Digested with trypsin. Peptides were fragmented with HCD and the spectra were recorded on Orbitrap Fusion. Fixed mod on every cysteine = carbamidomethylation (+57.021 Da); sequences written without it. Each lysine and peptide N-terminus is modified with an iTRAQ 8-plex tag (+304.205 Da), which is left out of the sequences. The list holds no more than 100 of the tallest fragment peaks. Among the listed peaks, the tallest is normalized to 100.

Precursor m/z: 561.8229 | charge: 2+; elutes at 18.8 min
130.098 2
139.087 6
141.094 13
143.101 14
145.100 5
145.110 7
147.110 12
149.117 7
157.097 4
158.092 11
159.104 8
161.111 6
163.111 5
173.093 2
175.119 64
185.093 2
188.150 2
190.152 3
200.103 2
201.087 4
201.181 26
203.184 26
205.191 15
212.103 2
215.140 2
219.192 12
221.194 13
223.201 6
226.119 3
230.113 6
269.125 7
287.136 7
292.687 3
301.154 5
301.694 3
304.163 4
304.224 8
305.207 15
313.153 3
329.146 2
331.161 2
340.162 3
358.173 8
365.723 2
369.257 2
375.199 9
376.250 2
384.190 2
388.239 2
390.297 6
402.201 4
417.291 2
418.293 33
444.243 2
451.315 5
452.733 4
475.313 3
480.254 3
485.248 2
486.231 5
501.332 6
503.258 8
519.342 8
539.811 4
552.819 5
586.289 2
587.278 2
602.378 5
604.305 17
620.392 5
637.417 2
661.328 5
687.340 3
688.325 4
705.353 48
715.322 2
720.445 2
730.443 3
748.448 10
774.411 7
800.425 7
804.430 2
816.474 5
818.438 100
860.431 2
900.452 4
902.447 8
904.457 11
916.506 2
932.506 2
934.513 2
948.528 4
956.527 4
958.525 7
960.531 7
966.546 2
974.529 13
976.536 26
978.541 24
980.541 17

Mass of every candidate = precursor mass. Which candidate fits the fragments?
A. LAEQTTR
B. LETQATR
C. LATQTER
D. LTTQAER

D, namely LTTQAER.

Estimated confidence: confident, 99%
What each peak is: 158.092 y1-NH3, 175.119 y1, 287.136 y2-NH3, 304.163 y2, 313.153 internal TTQ-H2O, 329.146 internal QAE, 331.161 internal TTQ, 358.173 y3-NH3, 375.199 y3, 390.297 a1, 402.201 internal TTQA, 418.293 b1, 485.248 y4-H2O, 486.231 y4-NH3, 501.332 b2-H2O, 503.258 y4, 519.342 b2, 552.819 precursor-H2O++, 586.289 y5-H2O, 587.278 y5-NH3, 602.378 b3-H2O, 604.305 y5, 620.392 b3, 687.340 y6-H2O, 688.325 y6-NH3, 705.353 y6, 730.443 b4-H2O, 748.448 b4, 948.528 b6